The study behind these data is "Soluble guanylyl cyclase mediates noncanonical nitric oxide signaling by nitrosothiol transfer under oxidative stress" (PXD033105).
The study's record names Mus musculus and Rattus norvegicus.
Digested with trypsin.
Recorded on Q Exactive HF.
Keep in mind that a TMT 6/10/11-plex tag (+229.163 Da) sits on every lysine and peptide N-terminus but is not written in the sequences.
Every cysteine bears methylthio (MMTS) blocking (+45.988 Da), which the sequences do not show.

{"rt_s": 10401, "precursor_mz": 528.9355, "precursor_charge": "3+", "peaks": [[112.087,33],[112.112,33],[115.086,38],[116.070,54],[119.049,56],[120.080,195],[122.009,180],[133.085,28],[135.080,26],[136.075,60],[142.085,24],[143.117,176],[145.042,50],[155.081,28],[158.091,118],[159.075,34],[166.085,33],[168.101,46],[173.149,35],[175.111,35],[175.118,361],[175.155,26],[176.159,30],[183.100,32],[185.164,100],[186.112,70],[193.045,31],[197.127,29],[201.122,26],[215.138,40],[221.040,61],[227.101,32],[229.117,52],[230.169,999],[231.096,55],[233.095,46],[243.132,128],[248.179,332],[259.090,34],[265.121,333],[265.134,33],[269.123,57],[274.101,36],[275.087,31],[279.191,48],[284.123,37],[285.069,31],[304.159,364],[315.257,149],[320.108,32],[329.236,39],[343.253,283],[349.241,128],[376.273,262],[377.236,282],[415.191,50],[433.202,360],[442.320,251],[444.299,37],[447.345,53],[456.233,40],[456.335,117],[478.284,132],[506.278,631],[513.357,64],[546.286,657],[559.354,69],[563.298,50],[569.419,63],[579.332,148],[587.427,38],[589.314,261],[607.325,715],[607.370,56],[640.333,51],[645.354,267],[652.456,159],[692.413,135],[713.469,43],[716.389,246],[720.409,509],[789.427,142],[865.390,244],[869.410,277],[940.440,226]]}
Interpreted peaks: 112.09 = imm R-NH3, 120.08 = imm F, 158.09 = y1-NH3, 175.12 = y1, 193.05 = int. CA-CO, 197.13 = int. TL-H2O, 215.14 = int. TL, 221.04 = int. CA, 230.17 = whole tag, 231.10 = int. ET, 243.13 = int. LE, 259.09 = int. EE, 265.13 = y4-NH3^2, 304.16 = y2, 320.11 = int. CAV, 349.24 = a1, 377.24 = b1, 415.19 = y3-H2O, 433.20 = y3, 478.28 = a2, 506.28 = b2, 546.29 = y4, 579.33 = a3, 589.31 = b3-H2O, 607.33 = b3, 645.35 = y5, 692.41 = a4, 716.39 = y6, 720.41 = b4, 865.39 = y7, 869.41 = b5, 940.44 = b6
Potential peptides:
1) FETLCAVLEER: 99%
Monoisotopic mass: 1583.7890 Da | Explained intensity: 65% | Bond coverage: 10 of 10 | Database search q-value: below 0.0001 | Observed mass: 1583.785 Da | Order taken from the database: none